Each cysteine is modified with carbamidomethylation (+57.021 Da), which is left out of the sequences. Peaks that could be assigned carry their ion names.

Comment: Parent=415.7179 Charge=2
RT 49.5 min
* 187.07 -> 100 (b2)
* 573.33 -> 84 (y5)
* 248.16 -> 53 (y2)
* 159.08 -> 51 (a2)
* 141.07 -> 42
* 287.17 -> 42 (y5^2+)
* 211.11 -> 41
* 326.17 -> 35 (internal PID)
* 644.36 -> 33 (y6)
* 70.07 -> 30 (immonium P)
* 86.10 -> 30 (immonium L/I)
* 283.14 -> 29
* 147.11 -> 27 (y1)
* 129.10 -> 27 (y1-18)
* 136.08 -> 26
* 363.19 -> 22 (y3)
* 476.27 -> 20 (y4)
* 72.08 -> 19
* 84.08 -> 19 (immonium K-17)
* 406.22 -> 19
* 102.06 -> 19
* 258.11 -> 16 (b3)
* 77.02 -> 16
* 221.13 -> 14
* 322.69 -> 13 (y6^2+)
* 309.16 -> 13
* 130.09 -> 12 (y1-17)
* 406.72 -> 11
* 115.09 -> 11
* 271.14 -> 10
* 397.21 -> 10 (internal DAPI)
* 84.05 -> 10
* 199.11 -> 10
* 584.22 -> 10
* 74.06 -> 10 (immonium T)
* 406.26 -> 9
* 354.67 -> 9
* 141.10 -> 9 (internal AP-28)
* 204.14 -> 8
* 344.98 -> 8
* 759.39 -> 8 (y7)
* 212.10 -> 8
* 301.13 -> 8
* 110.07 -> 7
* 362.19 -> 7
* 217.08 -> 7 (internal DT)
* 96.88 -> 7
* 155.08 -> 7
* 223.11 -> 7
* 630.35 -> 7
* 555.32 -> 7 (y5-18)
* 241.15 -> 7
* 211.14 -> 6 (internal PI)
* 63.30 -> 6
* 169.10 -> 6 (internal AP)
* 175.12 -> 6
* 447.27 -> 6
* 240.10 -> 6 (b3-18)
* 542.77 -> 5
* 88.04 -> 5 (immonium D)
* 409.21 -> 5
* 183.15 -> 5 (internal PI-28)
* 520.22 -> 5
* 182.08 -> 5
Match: ADAPIDTK (confidence 99%)
PTMs: none
Calculated monoisotopic mass: 829.4181 Da
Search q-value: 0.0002
Species: Saccharomyces cerevisiae
Measured neutral mass: 829.421 Da

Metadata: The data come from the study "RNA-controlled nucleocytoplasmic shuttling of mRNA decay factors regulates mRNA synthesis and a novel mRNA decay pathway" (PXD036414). The sample comes from Saccharomyces cerevisiae. Sample details: treatment: anti-FLAG pull-down (bait Xrn1-FLAG); extract: SDS-PAGE in-gel tryptic digest. Proteolysis was carried out with trypsin. Fragmentation: HCD; instrument: Q Exactive.